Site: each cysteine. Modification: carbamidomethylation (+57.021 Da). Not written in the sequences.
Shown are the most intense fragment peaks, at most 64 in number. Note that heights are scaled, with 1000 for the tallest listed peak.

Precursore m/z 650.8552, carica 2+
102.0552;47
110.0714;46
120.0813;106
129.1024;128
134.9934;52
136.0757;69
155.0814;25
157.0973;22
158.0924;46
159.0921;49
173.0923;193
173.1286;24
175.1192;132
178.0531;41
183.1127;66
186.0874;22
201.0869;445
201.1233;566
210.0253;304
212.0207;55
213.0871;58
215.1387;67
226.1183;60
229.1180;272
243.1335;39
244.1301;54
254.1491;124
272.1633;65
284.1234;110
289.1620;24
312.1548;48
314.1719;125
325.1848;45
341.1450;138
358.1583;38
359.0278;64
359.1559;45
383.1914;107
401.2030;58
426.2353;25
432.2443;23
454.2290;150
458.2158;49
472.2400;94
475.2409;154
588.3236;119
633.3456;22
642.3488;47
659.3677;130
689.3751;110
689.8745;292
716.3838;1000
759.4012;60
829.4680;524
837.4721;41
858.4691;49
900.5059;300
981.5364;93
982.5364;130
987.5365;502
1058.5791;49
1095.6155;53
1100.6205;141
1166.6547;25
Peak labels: y1 +R (175.1192), y2 +N (289.1620), y3 +W (475.2409), y4 +I (588.3236), y5 +A (659.3677), y6 +G (716.3838), y7 +I (829.4680), y8 +A (900.5059), y9 +S (987.5365), y10 +L (1100.6205), b2 +AE (201.0869), b3 +L (314.1719), b4 +S (401.2030), b5 +A (472.2400), b7 +IG (642.3488), y1-NH3 (158.0924), y3-NH3 (458.2158), b4-H2O (383.1914), b5-H2O (454.2290), a2 (173.0923), LS-CO internal (173.1286), LS-H2O internal (183.1127), LS internal (201.1233), EL-CO internal (215.1387), EL internal (243.1335), immonium E (102.0552), immonium W (159.0921)
Likeliest peptide: AELSAIGAIWNR
Assignment confidence: very high
Modified residues: none
Theoretical neutral mass: 1299.6935 Da

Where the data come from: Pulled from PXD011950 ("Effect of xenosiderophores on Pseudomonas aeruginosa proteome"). Material from Pseudomonas aeruginosa PAO1 was analysed. Sample conditions: strain: PAO1; material: cell lysate; medium: iron-starvation medium. Digestion protease: trypsin. Mass spectrometer: Q Exactive.